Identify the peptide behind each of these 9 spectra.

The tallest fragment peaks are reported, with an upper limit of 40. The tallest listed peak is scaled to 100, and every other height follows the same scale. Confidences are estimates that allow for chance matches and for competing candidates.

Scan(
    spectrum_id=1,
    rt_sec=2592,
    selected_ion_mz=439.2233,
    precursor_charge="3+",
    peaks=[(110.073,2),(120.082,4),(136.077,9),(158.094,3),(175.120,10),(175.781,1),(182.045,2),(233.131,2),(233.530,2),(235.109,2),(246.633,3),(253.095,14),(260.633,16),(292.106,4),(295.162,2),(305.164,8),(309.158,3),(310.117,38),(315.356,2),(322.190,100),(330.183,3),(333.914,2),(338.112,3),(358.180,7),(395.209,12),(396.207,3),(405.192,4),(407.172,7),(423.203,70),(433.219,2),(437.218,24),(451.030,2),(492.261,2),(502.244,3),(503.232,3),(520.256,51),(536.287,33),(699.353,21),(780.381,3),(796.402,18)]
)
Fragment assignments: 175.120: y(1) +R; 322.190: y(2) +F; 437.218: y(3) +D; 536.287: y(4) +V; 699.353: y(5) +Y; 796.402: y(6) +P; 253.095: b(2) +DH; 310.117: b(3) +G; 423.203: b(4) +I; 520.256: b(5) +P; 260.633: b(5)^2+; 309.158: b(6)^2+ +P; 780.381: b(7) +Y; 158.094: y(1)-NH3; 305.164: y(2)-NH3; 292.106: b(3)-H2O; 405.192: b(4)-H2O; 502.244: b(5)-H2O; 395.209: a(4); 492.261: a(5); 433.219: precursor-H2O^3+; 358.180: internal-PPY; 110.073: immonium H; 120.082: immonium F; 136.077: immonium Y
Leading candidate: DHGIPPYVDFR 99%
Molecular formula: C61H86N16O17; Species: Homo sapiens

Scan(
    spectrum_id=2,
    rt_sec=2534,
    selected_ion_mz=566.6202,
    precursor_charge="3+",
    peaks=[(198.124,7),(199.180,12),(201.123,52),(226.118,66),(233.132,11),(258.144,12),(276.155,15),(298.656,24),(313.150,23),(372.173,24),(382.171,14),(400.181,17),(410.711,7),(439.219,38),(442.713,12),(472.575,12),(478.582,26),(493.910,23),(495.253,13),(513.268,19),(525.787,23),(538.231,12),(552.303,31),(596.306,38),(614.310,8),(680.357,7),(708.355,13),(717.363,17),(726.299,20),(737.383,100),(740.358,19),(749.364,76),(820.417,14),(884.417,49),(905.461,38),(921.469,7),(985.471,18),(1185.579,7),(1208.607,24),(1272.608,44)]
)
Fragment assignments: 276.155: y(2) +EK; 439.219: y(3) +Y; 552.303: y(4) +L; 680.357: y(5) +Q; 737.383: y(6) +G; 884.417: y(7) +M[+15.9949]; 442.713: y(7)^2+; 985.471: y(8) +T; 1185.579: y(10) +SL; 1272.608: y(11) +S; 749.364: y(13)^2+ +PQ; 201.123: b(2) +TV; 513.268: b(5) +PQS; 258.144: y(2)-H2O; 820.417: y(7)-CH4SO; 410.711: y(7)-CH4SO^2+; 921.469: y(8)-CH4SO; 1208.607: y(11)-CH4SO; 717.363: y(13)-CH4SO^2+; 740.358: y(13)-H2O^2+; 495.253: b(5)-H2O; 198.124: internal-PQ-CO; 226.118: internal-PQ; 313.150: internal-PQS; 400.181: internal-PQSS; 614.310: internal-PQSSLT
Leading candidate: TVPQSSLTM[+15.9949]GQLYEK 99%
Molecular formula: C73H120N18O26S; Species: Homo sapiens

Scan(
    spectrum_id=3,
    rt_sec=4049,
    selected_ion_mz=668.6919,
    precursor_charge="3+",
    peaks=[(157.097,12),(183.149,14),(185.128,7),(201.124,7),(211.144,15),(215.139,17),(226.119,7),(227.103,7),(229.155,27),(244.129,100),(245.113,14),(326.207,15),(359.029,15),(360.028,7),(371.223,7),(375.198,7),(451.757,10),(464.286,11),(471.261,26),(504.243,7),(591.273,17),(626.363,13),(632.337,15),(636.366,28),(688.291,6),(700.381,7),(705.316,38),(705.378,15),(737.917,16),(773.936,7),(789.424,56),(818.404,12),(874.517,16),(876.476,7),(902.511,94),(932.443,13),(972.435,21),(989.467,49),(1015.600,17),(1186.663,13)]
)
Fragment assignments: 375.198: y(3) +NNK; 504.243: y(4) +E; 591.273: y(5) +S; 705.316: y(6) +N; 818.404: y(7) +L; 932.443: y(8) +N; 989.467: y(9) +G; 626.363: b(5); 789.424: b(6) +Y; 902.511: b(7) +L; 451.757: b(7)^2+; 1015.600: b(8) +I; 1186.663: b(10) +GN; 244.129: y(2)-NH3; 688.291: y(6)-NH3; 972.435: y(9)-NH3; 874.517: a(7)
Leading candidate: NLRELYLIGNLNSENNK 99%
Molecular formula: C86H142N26O29; Species: Homo sapiens

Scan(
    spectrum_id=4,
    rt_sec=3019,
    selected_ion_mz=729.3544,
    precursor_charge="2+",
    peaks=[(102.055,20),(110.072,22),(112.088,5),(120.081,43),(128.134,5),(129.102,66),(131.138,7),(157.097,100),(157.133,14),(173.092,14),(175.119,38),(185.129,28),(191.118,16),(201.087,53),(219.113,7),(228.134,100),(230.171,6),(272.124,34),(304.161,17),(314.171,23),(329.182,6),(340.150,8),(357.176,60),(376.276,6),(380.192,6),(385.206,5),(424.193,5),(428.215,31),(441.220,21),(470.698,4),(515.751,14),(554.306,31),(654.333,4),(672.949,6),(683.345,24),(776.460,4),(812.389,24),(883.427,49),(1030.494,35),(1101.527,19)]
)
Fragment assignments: 175.119: y(1) +R; 304.161: y(2) +E; 441.220: y(3) +H; 554.306: y(4) +L; 683.345: y(5) +E; 812.389: y(6) +E; 883.427: y(7) +A; 1030.494: y(8) +F; 515.751: y(8)^2+; 1101.527: y(9) +A; 157.097: b(1) +[+43.0058]-L; 228.134: b(2) +A; 357.176: b(3) +E; 428.215: b(4) +A; 424.193: y(3)-NH3; 129.102: a(1); 329.182: a(3); 173.092: internal-AE-CO; 191.118: internal-AF-CO; 201.087: internal-AE; 219.113: internal-AF; 272.124: internal-AEA; 380.192: internal-ELH; 102.055: immonium E; 110.072: immonium H; 112.088: immonium R-NH3; 120.081: immonium F
Leading candidate: [+43.0058]-LAEAFAEELHER 99%
Molecular formula: C63H96N18O22; Species: Homo sapiens

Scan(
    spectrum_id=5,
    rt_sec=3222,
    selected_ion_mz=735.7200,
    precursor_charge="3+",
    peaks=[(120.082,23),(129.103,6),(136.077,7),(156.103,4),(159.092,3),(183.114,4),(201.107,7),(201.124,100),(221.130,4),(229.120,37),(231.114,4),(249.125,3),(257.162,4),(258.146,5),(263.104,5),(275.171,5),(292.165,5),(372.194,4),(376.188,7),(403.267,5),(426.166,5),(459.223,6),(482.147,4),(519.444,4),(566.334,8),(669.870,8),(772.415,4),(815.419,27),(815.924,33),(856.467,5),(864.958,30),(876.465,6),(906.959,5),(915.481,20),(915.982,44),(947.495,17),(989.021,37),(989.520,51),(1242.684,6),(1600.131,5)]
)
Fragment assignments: 275.171: y(2) +QK; 403.267: y(3) +K; 566.334: y(4) +Y; 815.419: y(13)^2+; 864.958: y(14)^2+ +V; 915.481: y(15)^2+ +T; 989.021: y(16)^2+ +F; 229.120: b(2) +DI; 376.188: b(3) +F; 129.103: y(1)-H2O; 257.162: y(2)-H2O; 258.146: y(2)-NH3; 906.959: y(15)-NH3^2+; 459.223: b(4)-H2O; 201.124: a(2); 221.130: internal-FT-CO; 231.114: internal-FT-H2O; 249.125: internal-FT; 263.104: internal-FD; 292.165: internal-YK; 120.082: immonium F; 136.077: immonium Y; 815.924: y(13)^2+ M+1; 915.982: y(15)^2+ M+1; 989.520: y(16)^2+ M+1
Leading candidate: DIFTVSMNEKFDLVYKQK 90%
Molecular formula: C101H157N23O30S; Species: Homo sapiens

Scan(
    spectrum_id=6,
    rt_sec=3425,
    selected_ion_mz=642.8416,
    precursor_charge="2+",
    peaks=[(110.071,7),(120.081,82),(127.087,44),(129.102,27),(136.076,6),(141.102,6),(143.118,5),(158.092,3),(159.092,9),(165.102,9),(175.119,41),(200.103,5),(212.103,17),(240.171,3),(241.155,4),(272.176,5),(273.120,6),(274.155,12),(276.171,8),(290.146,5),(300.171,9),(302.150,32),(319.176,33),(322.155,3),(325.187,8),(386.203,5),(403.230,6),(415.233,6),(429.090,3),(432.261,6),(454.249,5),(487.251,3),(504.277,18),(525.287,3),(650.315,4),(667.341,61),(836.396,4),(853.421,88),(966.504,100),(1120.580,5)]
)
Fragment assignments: 175.119: y(1) +R; 290.146: y(2) +D; 403.230: y(3) +L; 504.277: y(4) +T; 667.341: y(5) +Y; 853.421: y(6) +W; 966.504: y(7) +L; 319.176: b(2) +[+43.0058]-FK; 432.261: b(3) +L; 158.092: y(1)-NH3; 273.120: y(2)-NH3; 386.203: y(3)-NH3; 487.251: y(4)-NH3; 650.315: y(5)-NH3; 836.396: y(6)-NH3; 302.150: b(2)-NH3; 415.233: b(3)-NH3; 272.176: internal-LW-CO; 300.171: internal-LW; 120.081: immonium F; 136.076: immonium Y; 159.092: immonium W
Leading candidate: [+43.0058]-FKLWYTLDR 99%
Molecular formula: C62H89N15O15; Species: Homo sapiens

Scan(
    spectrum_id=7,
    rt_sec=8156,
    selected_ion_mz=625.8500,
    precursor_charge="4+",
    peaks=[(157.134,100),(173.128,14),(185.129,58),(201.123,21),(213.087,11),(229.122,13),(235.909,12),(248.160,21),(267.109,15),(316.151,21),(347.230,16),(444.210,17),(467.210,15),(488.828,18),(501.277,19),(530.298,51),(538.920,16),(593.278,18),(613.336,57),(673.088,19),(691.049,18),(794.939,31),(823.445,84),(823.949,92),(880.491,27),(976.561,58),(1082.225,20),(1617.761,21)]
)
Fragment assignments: 248.160: y(2) +TK; 347.230: y(3) +V; 613.336: y(5) +HE; 976.561: y(8) +HLI; 794.939: y(14)^2+; 530.298: y(14)^3+; 823.445: y(15)^2+ +G; 185.129: b(2) +AL; 157.134: a(2); 173.128: internal-SL-CO; 201.123: internal-SL; 213.087: internal-PD; 267.109: internal-HE; 316.151: internal-LDS; 444.210: internal-DSLQ; 823.949: y(15)^2+ M+1
Leading candidate: ALLDSLQLGPDSLTVHLIHEVTK selected as M+1 85%; or something else 15%
Molecular formula: C112H187N29O35; Species: Homo sapiens

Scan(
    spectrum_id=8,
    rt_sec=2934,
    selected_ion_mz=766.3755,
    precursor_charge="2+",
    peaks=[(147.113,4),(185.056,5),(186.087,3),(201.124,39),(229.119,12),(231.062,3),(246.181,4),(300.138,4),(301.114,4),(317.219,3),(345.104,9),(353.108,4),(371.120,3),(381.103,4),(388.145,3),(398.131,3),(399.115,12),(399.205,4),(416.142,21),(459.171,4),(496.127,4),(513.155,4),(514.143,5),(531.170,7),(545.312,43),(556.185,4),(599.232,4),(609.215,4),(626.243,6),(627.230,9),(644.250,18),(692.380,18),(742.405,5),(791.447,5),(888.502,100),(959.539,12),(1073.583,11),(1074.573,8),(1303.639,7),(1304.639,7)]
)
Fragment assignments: 147.113: y(1) +K; 246.181: y(2) +V; 317.219: y(3) +A; 545.312: y(5) +PM; 692.380: y(6) +F; 791.447: y(7) +V; 888.502: y(8) +P; 959.539: y(9) +A; 1073.583: y(10) +N; 1303.639: y(12) +N[+0.9840]D; 229.119: b(2) +DI; 459.171: b(4) +N[+0.9840]D; 644.250: b(6) +NA; 556.185: b(5)-NH3; 626.243: b(6)-H2O; 627.230: b(6)-NH3; 201.124: a(2); 186.087: internal-NA; 231.062: internal-N[+0.9840]D; 300.138: internal-PMA; 301.114: internal-DNA; 345.104: internal-N[+0.9840]DN; 399.205: internal-PMAV; 416.142: internal-N[+0.9840]DNA; 1304.639: y(12) M+1
Leading candidate: DIN[+0.9840]DNAPVFPMAVK 98%
Molecular formula: C68H106N16O22S; Species: Homo sapiens

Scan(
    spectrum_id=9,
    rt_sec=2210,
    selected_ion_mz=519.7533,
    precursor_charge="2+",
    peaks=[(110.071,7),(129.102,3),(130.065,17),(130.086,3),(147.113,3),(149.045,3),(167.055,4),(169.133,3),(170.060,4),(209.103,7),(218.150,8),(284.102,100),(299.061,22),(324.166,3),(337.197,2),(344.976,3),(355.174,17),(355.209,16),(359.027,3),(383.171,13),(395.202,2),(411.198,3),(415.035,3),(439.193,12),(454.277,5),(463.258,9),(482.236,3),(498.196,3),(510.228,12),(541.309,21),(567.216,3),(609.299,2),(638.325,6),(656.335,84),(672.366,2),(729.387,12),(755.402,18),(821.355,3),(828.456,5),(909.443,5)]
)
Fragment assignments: 147.113: y(1) +K; 218.150: y(2) +A; 355.209: y(3) +H; 821.355: b(7); 129.102: y(1)-H2O; 130.086: y(1)-NH3; 337.197: y(3)-H2O; 110.071: immonium H
Leading candidate: EPGVN[+0.9840]WHAK 90%
Molecular formula: C47H67N13O14; Species: Homo sapiens

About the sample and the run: This one is from Homo sapiens. Cleaved with trypsin. Method used for fragmentation: HCD.